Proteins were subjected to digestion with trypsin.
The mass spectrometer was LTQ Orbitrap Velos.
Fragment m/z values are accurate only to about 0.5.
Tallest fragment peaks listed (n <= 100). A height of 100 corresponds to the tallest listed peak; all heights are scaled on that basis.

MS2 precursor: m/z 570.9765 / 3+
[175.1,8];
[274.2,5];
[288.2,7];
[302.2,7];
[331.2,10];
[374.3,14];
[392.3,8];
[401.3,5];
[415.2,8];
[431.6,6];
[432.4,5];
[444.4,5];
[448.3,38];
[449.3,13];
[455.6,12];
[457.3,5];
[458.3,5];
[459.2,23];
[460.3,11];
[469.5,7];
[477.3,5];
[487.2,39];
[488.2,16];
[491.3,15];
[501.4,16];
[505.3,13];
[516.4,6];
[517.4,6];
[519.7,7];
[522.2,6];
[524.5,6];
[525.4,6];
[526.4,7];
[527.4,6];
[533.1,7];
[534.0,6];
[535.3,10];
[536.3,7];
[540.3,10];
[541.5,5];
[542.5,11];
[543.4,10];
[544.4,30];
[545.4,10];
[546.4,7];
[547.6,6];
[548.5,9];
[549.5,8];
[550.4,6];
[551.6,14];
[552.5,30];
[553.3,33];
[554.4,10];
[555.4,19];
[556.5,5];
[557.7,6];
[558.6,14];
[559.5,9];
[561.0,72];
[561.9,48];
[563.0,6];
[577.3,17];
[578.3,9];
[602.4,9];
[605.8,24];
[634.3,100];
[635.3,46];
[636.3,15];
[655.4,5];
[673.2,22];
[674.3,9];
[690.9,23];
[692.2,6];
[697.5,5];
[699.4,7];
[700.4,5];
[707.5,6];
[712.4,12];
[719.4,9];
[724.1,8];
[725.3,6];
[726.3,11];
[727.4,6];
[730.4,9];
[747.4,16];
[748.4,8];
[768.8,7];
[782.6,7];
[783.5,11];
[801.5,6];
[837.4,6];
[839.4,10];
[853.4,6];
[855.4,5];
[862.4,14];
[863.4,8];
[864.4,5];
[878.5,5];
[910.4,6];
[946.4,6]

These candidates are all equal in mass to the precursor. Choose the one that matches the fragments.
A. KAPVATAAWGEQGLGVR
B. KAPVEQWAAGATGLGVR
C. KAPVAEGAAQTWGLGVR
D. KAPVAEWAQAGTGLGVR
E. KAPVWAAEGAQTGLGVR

The answer is B, KAPVEQWAAGATGLGVR. Count the b and y ions that match: 14 for A, 23 for B, 14 for C, 19 for D and 21 for E.

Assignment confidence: confident, 99%
Peak labels: 175.1 = y1; 274.2 = y2; 331.2 = y3; 401.3 = y9^2; 444.4 = y4; 455.6 = b8^2; 491.3 = b9^2; 501.4 = y5; 525.4 = b5; 555.4 = b11^2; 602.4 = y6; 605.8 = b12^2; 634.3 = b13^2; 655.4 = y7-H2O; 673.2 = y7; 674.3 = y7 iso1; 690.9 = b14^2; 719.4 = b15^2; 730.4 = y8; 801.5 = y9; 839.4 = b7; 910.4 = b8